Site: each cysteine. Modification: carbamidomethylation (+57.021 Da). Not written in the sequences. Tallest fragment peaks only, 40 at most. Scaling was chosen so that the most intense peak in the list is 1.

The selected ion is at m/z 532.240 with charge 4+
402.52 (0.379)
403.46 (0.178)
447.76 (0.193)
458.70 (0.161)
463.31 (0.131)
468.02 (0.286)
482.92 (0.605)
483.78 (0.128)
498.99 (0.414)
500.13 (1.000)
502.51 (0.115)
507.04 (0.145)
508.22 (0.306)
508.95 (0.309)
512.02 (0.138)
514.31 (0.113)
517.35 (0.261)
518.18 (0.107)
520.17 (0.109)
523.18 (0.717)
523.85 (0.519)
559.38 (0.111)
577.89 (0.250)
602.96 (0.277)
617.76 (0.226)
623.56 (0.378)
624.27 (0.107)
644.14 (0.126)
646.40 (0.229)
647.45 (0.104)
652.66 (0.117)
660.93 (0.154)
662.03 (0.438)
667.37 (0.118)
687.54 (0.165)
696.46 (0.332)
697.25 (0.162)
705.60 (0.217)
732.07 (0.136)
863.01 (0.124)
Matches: {"(fo)-VMHTQCHSTPDSAEDVRK": "low, 60%"}
What each peak is: 402.52 -> y(3) or y(11)+++, 508.95 -> y(9)++, 517.35 -> y(4), 518.18 -> y(4) iso1, 559.38 -> y(10)++, 577.89 -> y(15)+++, 602.96 -> y(11)++, 623.56 -> y(16)+++, 646.40 -> y(5), 647.45 -> y(5) iso1, 662.03 -> b(11)++, 696.46 -> b(12)-H2O++, 705.60 -> b(12)++, 863.01 -> b(15)++

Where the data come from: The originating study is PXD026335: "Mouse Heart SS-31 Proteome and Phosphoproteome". The sample was taken from Mus musculus. Sample conditions: material: heart; extract: phosphopeptide enrichment (Fe-IMAC); method: LTQ Orbitrap Velos, CID ion trap MS/MS. Proteolysis: trypsin. Precursor fragmentation: CID. Low-resolution MS/MS; allow 0.5 m/z on fragment masses.